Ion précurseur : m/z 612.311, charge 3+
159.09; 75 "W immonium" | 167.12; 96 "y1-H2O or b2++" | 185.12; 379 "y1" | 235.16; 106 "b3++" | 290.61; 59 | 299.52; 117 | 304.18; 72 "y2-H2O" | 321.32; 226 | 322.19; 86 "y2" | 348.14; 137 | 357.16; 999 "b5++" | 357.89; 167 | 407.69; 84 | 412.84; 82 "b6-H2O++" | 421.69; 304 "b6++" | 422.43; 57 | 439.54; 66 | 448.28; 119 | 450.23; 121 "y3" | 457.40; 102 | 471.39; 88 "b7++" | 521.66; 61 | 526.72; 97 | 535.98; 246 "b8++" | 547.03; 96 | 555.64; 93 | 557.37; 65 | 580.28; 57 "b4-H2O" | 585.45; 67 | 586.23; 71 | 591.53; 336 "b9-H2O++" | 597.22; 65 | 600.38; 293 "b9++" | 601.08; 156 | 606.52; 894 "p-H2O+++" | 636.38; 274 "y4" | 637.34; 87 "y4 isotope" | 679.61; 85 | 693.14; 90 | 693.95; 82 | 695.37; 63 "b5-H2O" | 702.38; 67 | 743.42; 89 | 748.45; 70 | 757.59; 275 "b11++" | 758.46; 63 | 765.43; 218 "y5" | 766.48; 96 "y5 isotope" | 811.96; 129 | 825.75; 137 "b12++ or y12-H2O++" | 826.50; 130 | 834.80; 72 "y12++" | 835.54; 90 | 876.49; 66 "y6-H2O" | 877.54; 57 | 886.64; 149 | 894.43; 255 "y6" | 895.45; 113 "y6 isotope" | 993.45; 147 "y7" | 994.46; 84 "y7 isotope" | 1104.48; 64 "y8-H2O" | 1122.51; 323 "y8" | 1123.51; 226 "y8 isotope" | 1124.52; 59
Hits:
  R(+10.01)R(+10.01)K(+8.01)EDEVEEWQHR(+10.01) (confidence 99%)
Monoisotopic mass: 1833.9104 Da; Neutral mass: 1833.911 Da

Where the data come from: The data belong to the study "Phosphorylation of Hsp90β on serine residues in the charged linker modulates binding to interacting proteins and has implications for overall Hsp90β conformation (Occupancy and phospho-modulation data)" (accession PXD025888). The sample derives from Homo sapiens. What were the spectra measured on? Orbitrap Fusion. The fragment scans are low resolution (about ±0.5 m/z).